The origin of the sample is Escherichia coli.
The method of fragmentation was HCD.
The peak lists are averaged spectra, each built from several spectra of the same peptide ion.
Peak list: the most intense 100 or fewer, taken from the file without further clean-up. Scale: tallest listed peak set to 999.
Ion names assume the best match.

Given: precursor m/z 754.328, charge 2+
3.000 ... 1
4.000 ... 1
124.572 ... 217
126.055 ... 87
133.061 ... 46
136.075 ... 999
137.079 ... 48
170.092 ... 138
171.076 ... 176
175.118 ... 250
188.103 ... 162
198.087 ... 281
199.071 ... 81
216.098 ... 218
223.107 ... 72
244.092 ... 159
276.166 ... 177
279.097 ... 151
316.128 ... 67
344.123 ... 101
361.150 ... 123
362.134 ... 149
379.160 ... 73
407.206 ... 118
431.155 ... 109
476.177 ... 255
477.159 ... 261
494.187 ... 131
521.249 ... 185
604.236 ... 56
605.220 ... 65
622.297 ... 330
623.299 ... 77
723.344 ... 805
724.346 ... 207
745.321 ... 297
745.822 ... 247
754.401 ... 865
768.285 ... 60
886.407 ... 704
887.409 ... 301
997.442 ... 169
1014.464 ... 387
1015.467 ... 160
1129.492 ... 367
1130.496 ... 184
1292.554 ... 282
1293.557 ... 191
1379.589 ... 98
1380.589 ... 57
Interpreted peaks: 136.075 (imm(Y)), 137.079 (imm(Y) 13C), 175.118 (y1), 188.103 (a2), 198.087 (b2-18), 199.071 (b2-17), 216.098 (b2), 244.092 (internal-DQ), 276.166 (y2), 279.097 (internal-YD), 361.150 (b3-18), 362.134 (b3-17), 379.160 (b3), 407.206 (y3), 476.177 (b4-18), 477.159 (b4-17), 494.187 (b4), 521.249 (y4), 604.236 (b5-18), 605.220 (b5-17), 622.297 (y5), 623.299 (y5 13C), 723.344 (y6), 724.346 (y6 13C), 745.321 (p-18^2+), 745.822 (p-18^2+ 13C), 768.285 (b6-17), 886.407 (y7), 887.409 (y7 13C), 997.442 (y8-17), 1014.464 (y8), 1015.467 (y8 13C), 1129.492 (y9), 1130.496 (y9 13C), 1292.554 (y10), 1293.557 (y10 13C), 1379.589 (y11), 1380.589 (y11 13C)
Rank 1: QSYDQYTTNMTR, firm
Modified residues: none; Formula: C62H94N18O24S; Theoretical neutral mass: 1506.6409 Da; Share of listed intensity explained: 83%; Species: Escherichia coli; Residues whose order the peaks leave open: none